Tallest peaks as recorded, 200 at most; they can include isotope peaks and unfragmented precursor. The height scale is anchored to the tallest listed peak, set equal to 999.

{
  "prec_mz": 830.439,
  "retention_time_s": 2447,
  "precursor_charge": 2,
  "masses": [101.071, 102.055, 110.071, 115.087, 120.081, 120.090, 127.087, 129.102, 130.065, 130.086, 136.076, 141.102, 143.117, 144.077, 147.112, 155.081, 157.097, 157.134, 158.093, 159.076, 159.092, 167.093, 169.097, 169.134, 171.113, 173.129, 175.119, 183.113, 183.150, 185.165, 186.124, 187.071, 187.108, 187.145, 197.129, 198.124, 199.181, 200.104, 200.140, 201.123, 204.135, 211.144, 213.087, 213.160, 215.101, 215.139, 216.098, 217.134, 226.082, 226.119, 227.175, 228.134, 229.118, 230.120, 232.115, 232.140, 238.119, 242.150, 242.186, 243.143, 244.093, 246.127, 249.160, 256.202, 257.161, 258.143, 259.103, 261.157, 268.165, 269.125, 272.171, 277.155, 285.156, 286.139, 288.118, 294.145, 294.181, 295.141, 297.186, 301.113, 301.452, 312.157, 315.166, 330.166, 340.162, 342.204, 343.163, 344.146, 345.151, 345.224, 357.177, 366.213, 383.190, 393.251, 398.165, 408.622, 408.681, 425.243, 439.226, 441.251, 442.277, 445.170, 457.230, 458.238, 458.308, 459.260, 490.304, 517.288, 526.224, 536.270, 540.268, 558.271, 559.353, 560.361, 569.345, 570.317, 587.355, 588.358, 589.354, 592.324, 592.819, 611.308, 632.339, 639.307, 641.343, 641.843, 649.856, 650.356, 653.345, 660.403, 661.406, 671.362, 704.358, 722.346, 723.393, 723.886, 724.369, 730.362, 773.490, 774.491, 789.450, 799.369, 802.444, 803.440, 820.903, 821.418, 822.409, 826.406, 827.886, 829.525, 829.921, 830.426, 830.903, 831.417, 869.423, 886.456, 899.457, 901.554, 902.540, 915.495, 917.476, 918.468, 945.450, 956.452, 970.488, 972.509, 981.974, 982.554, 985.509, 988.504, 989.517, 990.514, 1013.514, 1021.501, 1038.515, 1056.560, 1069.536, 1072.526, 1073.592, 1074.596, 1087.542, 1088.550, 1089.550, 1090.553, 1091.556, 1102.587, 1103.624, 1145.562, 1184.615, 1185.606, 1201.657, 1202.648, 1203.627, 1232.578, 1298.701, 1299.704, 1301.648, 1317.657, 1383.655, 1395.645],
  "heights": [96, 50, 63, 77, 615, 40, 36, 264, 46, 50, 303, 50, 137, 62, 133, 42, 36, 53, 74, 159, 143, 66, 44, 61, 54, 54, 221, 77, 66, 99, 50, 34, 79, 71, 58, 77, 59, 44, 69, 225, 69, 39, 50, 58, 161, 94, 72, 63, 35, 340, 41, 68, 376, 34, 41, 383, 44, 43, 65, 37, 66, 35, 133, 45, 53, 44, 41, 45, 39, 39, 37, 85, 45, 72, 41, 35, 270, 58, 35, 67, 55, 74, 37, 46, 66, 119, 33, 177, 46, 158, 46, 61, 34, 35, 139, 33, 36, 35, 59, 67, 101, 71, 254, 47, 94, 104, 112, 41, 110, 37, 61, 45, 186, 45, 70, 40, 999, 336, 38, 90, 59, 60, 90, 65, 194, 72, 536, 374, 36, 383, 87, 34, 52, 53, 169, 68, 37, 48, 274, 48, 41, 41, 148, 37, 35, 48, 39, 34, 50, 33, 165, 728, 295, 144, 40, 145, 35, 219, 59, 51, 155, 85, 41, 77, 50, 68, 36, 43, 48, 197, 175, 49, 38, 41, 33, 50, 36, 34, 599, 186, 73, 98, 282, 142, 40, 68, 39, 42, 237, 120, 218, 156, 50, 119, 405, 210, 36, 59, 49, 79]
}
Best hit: VDFPQD(+57.02)QLTTLIGR (0.90)
Modifications: carbamidomethylation on D6
Calculated mass: 1658.8628 Da
Bonds covered: 12 of 13
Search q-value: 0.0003
Source protein: Malate dehydrogenase (MDH2, F6TYW4)
Residues: 216-229
Protein's organism: Equus caballus
Measured neutral mass: 1658.863 Da
Assignments: [(120.081, "imm. F"), (1073.592, "y_9"), (649.856, "y_11²⁺"), (1298.701, "y_11"), (232.140, "y_2"), (660.403, "y_6"), (650.356, "y_11²⁺ M+1"), (773.490, "y_7"), (1184.615, "y_10-NH3"), (175.119, "y_1"), (901.554, "y_8"), (1201.657, "y_10"), (1299.704, "y_11 M+1"), (641.343, "y_11-NH3²⁺"), (1074.596, "y_9 M+1"), (559.353, "y_5"), (723.393, "y_12²⁺"), (215.101, "b_2"), (345.224, "y_3"), (398.165, "internal PQD(+57.02)"), (526.224, "internal PQD(+57.02)Q"), (442.277, "y_8-H2O²⁺"), (101.071, "imm. Q"), (458.308, "y_4"), (592.324, "y_10-H2O²⁺"), (661.406, "y_6 M+1"), (187.108, "a_2"), (158.093, "y_1-NH3"), (641.843, "y_11-NH3²⁺ M+1"), (639.307, "internal PQD(+57.02)QL"), (592.819, "y_10-NH3²⁺"), (1056.560, "y_9-NH3"), (774.491, "y_7 M+1"), (821.418, "prec-H2O²⁺"), (560.361, "y_5 M+1")]

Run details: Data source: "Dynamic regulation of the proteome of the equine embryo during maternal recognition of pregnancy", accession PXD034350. Derived from Equus caballus. Conditions of this sample: material: embryo (conceptus). Enzyme: trypsin. Instrument: Q Exactive HF (fragmentation by HCD).